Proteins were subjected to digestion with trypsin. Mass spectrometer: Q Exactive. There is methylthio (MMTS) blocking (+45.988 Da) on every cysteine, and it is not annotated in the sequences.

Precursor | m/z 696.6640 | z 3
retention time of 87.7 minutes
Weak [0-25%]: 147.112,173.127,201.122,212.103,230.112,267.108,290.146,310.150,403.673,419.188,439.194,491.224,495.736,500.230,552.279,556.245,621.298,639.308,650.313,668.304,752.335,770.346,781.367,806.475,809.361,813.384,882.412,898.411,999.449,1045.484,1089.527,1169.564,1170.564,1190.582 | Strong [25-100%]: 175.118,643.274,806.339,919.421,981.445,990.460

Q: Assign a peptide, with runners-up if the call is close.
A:
1. TAHELSMQTVAIYSHEDR | 0.99

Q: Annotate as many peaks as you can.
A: 173.127 -> LS-28 internal, 175.118 -> y1, 201.122 -> LS internal, 212.103 -> QT-18 internal, 230.112 -> QT internal, 267.108 -> HE internal, 290.146 -> y2, 310.150 -> b3, 403.673 -> y6^2+, 419.188 -> y3, 439.194 -> b4, 491.224 -> b9-18^2+, 495.736 -> y8^2+, 500.230 -> b9^2+, 552.279 -> b5, 556.245 -> y4, 621.298 -> b6-18, 639.308 -> b6, 643.274 -> y5, 752.335 -> b7-18, 770.346 -> b7, 806.339 -> y6, 898.411 -> b8, 919.421 -> y7, 981.445 -> b9-18, 990.460 -> y8, 999.449 -> b9, 1089.527 -> y9, 1169.564 -> b11, 1190.582 -> y10
Likely co-fragmented peptide: KTQEYYTQYTNDYLEK, 3+, precursor 696.32. Ions: 147.112 -> y1, 650.313 -> b5, 781.367 -> y6, 882.412 -> y7, 1045.484 -> y8